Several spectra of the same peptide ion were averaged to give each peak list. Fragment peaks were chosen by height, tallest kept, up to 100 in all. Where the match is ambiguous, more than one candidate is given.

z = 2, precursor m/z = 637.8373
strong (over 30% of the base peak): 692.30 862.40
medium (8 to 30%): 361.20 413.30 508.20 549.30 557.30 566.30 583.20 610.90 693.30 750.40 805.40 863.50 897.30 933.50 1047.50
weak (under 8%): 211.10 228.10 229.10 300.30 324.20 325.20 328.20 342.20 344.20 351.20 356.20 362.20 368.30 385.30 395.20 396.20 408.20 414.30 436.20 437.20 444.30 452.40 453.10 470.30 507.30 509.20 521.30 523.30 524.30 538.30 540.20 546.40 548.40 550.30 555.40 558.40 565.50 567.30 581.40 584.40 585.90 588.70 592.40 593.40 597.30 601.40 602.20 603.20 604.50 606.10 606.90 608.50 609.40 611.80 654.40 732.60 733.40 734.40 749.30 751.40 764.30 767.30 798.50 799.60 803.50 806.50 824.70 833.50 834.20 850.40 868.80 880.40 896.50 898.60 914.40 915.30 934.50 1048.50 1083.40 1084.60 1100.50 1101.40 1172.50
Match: LNNAGIALM(ox)WR - very high, 99%
Elemental formula: C56H91N17O15S | Theoretical neutral mass: 1273.6601 Da | Matched intensity: 64% | From protein: 6-phosphogluconate dehydrogenase, decarboxylating (SPBC660.16, P78812) | Residues: 355-365 | Organism: Schizosaccharomyces pombe | Order not shown by the fragments: L1-N2, A7-L8
Ion assignments: b2-NH3 (211.10); b2 (228.10); b3 (342.20); y2 (361.20); y2 isotope (362.20); b4-H2O (395.20); b4-NH3 (396.20); b4 (413.30); b4 isotope (414.30); b5-NH3 (453.10); b5 (470.30); y3 (508.20); y3 isotope (509.20); b6-NH3 (566.30); b6-NH3 isotope (567.30); b6 (583.20); y5 (692.30); y5 isotope (693.30); b8-H2O (749.30); b8-NH3 (750.40); b8-NH3 isotope (751.40); y6 (805.40); y6 isotope (806.50); y7 (862.40); y7 isotope (863.50); b9 (914.40); b9 isotope (915.30); y8 (933.50); y8 isotope (934.50); y9 (1047.50); y9 isotope (1048.50); b10-NH3 (1083.40); b10-NH3 isotope (1084.60); b10 (1100.50); b10 isotope (1101.40)

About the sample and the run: organism=Schizosaccharomyces pombe. Fragmented using CID. Fragment masses are of low resolution, good to about 0.5 m/z.